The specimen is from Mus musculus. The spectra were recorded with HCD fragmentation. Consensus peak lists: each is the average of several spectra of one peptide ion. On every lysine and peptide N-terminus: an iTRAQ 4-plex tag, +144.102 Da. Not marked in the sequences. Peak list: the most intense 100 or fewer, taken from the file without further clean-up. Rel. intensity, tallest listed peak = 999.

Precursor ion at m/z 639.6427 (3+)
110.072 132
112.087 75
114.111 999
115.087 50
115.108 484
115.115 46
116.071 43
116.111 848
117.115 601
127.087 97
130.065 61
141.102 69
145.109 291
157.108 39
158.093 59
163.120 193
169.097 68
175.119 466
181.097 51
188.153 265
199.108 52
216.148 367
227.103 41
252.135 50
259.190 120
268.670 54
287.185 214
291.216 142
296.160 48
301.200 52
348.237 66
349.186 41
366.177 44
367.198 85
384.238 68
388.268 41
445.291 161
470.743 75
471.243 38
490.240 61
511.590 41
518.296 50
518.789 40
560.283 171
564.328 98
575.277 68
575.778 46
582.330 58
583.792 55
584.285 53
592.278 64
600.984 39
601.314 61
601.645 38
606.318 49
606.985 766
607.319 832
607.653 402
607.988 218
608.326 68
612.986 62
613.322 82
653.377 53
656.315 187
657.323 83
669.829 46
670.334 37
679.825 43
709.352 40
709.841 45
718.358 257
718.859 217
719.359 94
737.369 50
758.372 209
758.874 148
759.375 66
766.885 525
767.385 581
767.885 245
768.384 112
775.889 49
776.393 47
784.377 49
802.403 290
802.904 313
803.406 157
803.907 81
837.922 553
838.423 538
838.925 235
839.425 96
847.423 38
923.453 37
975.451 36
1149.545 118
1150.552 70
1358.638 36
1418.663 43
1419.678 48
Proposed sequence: AAPPTAPERQPS(+79.97)WER - 0.99
Mods: phosphorylation on S12 | Formula: C78[13C]3H126N24[15N]O27P | Calculated mass: 1915.9064 Da | Share of listed intensity explained: 72% | Organism: Mus musculus
Interpreted peaks:
immonium R-NH3 112.087
reporter ion 114.111
reporter ion 115.108
reporter ion 115.115
reporter ion 116.111
reporter ion 117.115
AP-CO internal 141.102
cleaved tag 145.109
y1-H2O 157.108
y1-NH3 158.093
AP internal 169.097
y1 175.119
PT-H2O internal 181.097
a1 188.153
PT internal 199.108
b1 216.148
PE internal 227.103
a2 259.190
b2 287.185
PPT internal 296.160
APPT internal 367.198
b3 384.238
y7-H3PO4++ 470.743
y7-H3PO4++ isotope 471.243
y3 490.240
b9++ 518.296
b9++ isotope 518.789
b5-H2O 564.328
b5 582.330
y9-H3PO4++ 583.792
y9-H3PO4++ isotope 584.285
parent-H3PO4+++ 606.985
parent-H3PO4+++ isotope 607.319
parent-H3PO4+++ 2nd isotope 607.653
parent-H3PO4+++ 3rd isotope 607.988
PERQP internal 608.326
b6 653.377
y5-H3PO4 656.315
y5-H3PO4 isotope 657.323
y11-H3PO4++ 669.829
y11-H3PO4++ isotope 670.334
y12-H3PO4++ 718.358
y12-H3PO4++ isotope 718.859
y12-H3PO4++ 2nd isotope 719.359
y13-H3PO4++ 766.885
y13-H3PO4++ isotope 767.385
y13-H3PO4++ 2nd isotope 767.885
y13-H3PO4++ 3rd isotope 768.384
y6-H3PO4 784.377
y14-H3PO4++ 802.403
y14-H3PO4++ isotope 802.904
y14-H3PO4++ 2nd isotope 803.406
y14-H3PO4++ 3rd isotope 803.907